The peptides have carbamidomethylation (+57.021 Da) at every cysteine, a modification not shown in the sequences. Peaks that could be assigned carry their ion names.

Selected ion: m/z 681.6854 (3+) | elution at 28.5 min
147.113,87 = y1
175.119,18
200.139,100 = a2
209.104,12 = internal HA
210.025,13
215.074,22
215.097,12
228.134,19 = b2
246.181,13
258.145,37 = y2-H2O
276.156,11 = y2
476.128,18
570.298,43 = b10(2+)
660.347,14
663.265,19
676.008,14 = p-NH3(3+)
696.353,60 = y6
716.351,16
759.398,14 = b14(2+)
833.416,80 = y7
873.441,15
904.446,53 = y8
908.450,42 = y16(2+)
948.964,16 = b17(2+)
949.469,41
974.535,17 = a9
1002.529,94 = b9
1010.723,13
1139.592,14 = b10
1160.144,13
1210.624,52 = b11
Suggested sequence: NLASRPYSLHAHGLSYEK
Chance of being right: 90%
Modifications: none | Theoretical neutral mass: 2042.0334 Da | Mass error: +0.5 ppm | Bonds covered: 8 of 17 | Measured neutral mass: 2042.034 Da

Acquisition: The sample analysed here came from Homo sapiens. Sample conditions: material: depleted plasma; treatment: adalimumab; clinical group: axial spondyloarthritis, non-responder. Protease for the digest: trypsin. What were the spectra measured on? Q Exactive HF.